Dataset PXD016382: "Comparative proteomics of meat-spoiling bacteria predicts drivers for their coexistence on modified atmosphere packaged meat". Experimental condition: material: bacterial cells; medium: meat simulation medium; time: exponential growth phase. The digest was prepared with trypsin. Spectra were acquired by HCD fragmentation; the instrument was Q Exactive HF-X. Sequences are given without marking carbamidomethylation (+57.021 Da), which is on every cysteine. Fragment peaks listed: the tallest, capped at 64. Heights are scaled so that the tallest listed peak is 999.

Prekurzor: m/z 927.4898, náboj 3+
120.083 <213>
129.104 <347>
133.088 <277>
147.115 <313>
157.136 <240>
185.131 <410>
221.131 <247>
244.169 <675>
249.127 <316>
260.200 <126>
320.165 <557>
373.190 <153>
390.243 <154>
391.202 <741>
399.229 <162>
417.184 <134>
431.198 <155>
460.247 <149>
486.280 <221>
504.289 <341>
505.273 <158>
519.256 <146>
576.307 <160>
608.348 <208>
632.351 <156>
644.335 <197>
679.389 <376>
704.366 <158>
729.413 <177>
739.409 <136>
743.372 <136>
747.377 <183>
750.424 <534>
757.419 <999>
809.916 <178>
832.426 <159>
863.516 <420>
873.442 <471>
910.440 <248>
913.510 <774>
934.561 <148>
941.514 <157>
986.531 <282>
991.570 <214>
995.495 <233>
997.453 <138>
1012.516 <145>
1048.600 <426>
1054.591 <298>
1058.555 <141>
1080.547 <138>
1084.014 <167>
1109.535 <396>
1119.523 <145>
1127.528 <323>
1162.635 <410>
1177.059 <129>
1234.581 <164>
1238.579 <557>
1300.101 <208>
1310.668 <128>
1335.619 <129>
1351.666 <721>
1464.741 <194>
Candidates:
1) KLEGTDIPSITSDNFNGGALAANYALK | strong, 90%
Mods: none; Mass error: +16.1 ppm; Observed mass: 2779.448 Da; Order taken from the database: K1-D6, P8-S9, T11-F15, G18-A19, N23-A25
Annotation: 757.419 = b7 | 913.510 = a9 | 750.424 = y7 | 1048.600 = y11 | 863.516 = y8 | 1162.635 = y12 | 679.389 = y6 | 129.104 = y1-H2O | 147.115 = y1 | 1054.591 = b10 | 991.570 = y10 | 120.083 = immonium F | 608.348 = y5 | 644.335 = b6 | 809.916 = b15++ | 399.229 = PSIT internal | 941.514 = b9 | 1012.516 = y20++ | 739.409 = b7-H2O | 260.200 = y2
Likely interfering peptide: TFAAILENYQQADGSVK/2 at m/z 927.98, with 249.127 = b2 | 320.165 = b3 | 390.243 = y4 | 391.202 = b4 | 504.289 = b5 | 576.307 = y6 | 704.366 = y7 | 832.426 = y8 | 995.495 = y9 | 1109.535 = y10 | 1238.579 = y11 | 1351.666 = y12